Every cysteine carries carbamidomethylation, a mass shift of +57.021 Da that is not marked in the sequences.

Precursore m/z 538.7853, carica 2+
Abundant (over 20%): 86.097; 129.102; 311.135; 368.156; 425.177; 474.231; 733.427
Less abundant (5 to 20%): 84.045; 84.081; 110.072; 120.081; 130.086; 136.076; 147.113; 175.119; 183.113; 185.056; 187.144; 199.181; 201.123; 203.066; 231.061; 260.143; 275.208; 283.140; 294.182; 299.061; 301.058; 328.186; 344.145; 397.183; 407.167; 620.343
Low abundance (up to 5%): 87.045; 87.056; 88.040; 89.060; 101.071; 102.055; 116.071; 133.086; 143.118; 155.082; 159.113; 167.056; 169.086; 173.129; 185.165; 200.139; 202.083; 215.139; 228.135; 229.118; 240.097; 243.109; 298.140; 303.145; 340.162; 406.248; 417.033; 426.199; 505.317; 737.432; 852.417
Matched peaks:
immonium K-NH3	84.08
immonium L/I	86.10
a1	88.04
y1-H2O	129.10
y1-NH3	130.09
y1	147.11
a2	203.07
b2	231.06
y2	275.21
int IDV	328.19
b3	344.15
y3	406.25
y4	505.32
y5	620.34
y6	733.43
Top hit: DDIIDVMKK - very high
Mods: none | Calculated monoisotopic mass: 1075.5583 Da | Error: -2.1 ppm | Intensity explained: 37% | Bonds covered: 7 of 8 | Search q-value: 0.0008

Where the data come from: Cleavage enzyme: trypsin. The experiment used Q Exactive as its mass spectrometer. These are deconvoluted peaks, so an ion of higher charge, the precursor included, can appear at its 1+ m/z.